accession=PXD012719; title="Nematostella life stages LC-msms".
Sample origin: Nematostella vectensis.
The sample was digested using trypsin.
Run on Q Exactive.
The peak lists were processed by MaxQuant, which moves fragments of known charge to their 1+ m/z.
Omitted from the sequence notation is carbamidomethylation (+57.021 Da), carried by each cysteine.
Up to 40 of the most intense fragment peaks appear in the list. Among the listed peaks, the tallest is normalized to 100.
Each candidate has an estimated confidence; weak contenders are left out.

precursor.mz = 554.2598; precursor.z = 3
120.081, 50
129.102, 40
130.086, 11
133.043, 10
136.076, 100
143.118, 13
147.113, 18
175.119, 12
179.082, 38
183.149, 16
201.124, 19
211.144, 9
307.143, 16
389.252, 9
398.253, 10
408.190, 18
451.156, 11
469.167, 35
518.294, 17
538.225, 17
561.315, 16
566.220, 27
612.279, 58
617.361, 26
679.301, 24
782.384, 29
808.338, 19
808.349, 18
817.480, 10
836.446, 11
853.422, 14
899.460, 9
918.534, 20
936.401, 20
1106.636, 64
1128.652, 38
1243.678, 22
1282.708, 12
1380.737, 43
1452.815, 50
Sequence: HDDTPLEAGLGFTCK
ID confidence: 0.99
Modified residues: only the fixed ones
Monoisotopic mass: 1659.7563 Da
Mass error: +0.8 ppm
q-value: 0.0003
Taxon: Nematostella vectensis
Precursor neutral mass: 1659.758 Da
Order taken from the database: H1-T4, G11-F12
Peak identities:
120.081, 50 "imm(F)"
129.102, 40 "y1-H2O"
130.086, 11 "y1-NH3"
133.043, 10 "imm(C(cam))"
136.076, 100 "none"
143.118, 13 "none"
147.113, 18 "y1"
175.119, 12 "none"
179.082, 38 "none"
183.149, 16 "none"
201.124, 19 "none"
211.144, 9 "none"
307.143, 16 "y2"
389.252, 9 "none"
398.253, 10 "none"
408.190, 18 "y3"
451.156, 11 "b4-H2O"
469.167, 35 "b4"
518.294, 17 "none"
538.225, 17 "a5"
561.315, 16 "none"
566.220, 27 "b5"
612.279, 58 "y5"
617.361, 26 "none"
679.301, 24 "b6"
782.384, 29 "y7"
808.338, 19 "none"
808.349, 18 "b7"
817.480, 10 "none"
836.446, 11 "none"
853.422, 14 "y8"
899.460, 9 "none"
918.534, 20 "none"
936.401, 20 "b9"
1106.636, 64 "none"
1128.652, 38 "none"
1243.678, 22 "none"
1282.708, 12 "none"
1380.737, 43 "none"
1452.815, 50 "none"